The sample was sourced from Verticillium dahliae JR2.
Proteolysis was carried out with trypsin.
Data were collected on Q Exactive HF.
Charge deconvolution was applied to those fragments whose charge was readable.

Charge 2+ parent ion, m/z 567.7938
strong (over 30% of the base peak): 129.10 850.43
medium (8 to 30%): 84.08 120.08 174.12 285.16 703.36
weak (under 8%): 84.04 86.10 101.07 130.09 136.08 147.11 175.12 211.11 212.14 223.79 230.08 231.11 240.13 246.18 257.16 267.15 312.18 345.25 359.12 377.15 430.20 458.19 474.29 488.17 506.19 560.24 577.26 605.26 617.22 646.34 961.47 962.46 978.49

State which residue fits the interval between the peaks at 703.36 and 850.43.
For a gap of 147.07, the match is phenylalanine (F), with residue mass 147.07.

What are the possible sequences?
[Carbamidomethyl]-VQFGGDEVVK (high)

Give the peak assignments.
imm(E-H2O) = 84.04; imm(K-NH3) = 84.08; imm(Q) = 101.07; imm(F) = 120.08; a1 = 129.10; y1-NH3 = 130.09; y1 = 147.11; internal-GGD = 230.08; y2 = 246.18; a2 = 257.16; b2 = 285.16; y3 = 345.25; internal-GGDE = 359.12; internal-FGGD = 377.15; y4 = 474.29; y6 = 646.34; y7 = 703.36; y8 = 850.43; y9-NH3 = 961.47; y9 = 978.49

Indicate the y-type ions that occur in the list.
y1, y2, y3, y4, y6, y7, y8 and y9.

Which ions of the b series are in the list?
b2.

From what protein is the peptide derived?
Malate dehydrogenase (VDGE_06317, A0A444RRG8), residues 267 to 276 (other genes whose proteins hold it: 2).